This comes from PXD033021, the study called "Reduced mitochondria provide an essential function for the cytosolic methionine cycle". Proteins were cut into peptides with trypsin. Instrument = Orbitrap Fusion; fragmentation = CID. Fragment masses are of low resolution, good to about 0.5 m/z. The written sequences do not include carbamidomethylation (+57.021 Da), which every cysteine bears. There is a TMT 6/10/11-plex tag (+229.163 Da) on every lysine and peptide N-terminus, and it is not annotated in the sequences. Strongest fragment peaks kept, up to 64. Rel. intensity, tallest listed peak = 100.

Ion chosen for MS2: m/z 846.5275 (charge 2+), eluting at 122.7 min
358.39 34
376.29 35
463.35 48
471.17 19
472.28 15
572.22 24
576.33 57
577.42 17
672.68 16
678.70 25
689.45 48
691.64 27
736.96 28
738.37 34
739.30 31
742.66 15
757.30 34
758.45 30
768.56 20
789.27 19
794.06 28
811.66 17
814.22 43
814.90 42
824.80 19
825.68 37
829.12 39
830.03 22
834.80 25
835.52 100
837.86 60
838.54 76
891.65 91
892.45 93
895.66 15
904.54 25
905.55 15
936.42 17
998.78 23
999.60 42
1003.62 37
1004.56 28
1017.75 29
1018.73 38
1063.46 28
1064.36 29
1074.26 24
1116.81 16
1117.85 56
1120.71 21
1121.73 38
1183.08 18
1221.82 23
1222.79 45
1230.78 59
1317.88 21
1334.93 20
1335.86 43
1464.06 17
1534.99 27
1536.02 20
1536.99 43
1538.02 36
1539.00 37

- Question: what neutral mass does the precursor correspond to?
  In daltons, 1691.040, from (m/z − 1.00728) × 2.

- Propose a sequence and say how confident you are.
  QLTGQFVLLSK
How sure: near certain

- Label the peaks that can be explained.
  837.86 p-18^2, 576.33 y3, 463.35 y2, 689.45 y4, 1003.62 b7, 376.29 y1, 358.39 b1, 757.30 b5, 1004.56 b7 M+1, 904.54 b6, 572.22 b3, 1221.82 y9, 1317.88 y10-17, 1120.71 y8, 1334.93 y10, 577.42 y3 M+1, 1116.81 b8, 905.55 b6 M+1

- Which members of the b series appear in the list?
  b1, b3, b5, b6, b7 and b8.

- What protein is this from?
  Pumilio 5 (PAPYR_7762, A0ABQ8UDS5), residues 769 to 779.

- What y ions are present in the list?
  y1, y2, y3, y4, y8, y9 and y10.

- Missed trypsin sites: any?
  No, none.